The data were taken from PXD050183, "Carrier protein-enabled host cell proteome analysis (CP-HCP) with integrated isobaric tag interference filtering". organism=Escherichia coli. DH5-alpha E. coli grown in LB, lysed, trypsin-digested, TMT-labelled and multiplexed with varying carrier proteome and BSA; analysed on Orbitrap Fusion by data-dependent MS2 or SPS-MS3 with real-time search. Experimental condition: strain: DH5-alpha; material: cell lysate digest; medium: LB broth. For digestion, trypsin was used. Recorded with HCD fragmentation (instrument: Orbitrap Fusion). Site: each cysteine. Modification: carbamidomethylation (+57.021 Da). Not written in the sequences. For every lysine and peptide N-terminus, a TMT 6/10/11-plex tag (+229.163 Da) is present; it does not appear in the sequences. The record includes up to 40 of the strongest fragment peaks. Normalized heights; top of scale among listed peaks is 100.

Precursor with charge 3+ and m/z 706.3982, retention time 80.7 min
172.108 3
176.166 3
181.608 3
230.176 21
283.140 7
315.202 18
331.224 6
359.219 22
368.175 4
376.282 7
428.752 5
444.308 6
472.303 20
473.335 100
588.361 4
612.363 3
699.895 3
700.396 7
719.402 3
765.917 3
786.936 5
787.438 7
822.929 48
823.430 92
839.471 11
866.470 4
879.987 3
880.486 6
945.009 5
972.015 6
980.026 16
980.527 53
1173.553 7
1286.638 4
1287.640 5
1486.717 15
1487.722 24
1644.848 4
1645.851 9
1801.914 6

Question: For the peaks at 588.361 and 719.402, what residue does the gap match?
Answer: The spacing of 131.041 matches methionine (M), whose residue mass is 131.040.

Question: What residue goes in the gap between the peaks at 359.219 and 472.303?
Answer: Observed difference: 113.084. Matching residue: leucine or isoleucine (L/I). Residue mass: 113.084.

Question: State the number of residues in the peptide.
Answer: 14 residues long.

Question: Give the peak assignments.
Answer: y1 (376.282) | y2 (473.335) | y3 (588.361) | y4 (719.402) | y5 (866.470) | y12^2 (823.430) | y13^2 (879.987) | b1 (359.219) | b2 (472.303) | b4 (700.396) | b5^2 (428.752) | b10^2 (699.895) | b12 (1644.848) | b12^2 (822.929) | y11-18^2 (765.917) | b5-17 (839.471) | a1 (331.224) | a2 (444.308) | internal PGQ (283.140)

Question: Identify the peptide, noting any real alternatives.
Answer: {"EIPMRPGQLFMDPK": "high, 99%"}

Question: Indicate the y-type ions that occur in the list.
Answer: y1, y2, y3, y4, y5, y12 and y13.

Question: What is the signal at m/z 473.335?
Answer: m/z 473.335, ion y2, the last 2 residues (PK), charge 1+.

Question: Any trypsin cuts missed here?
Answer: Zero.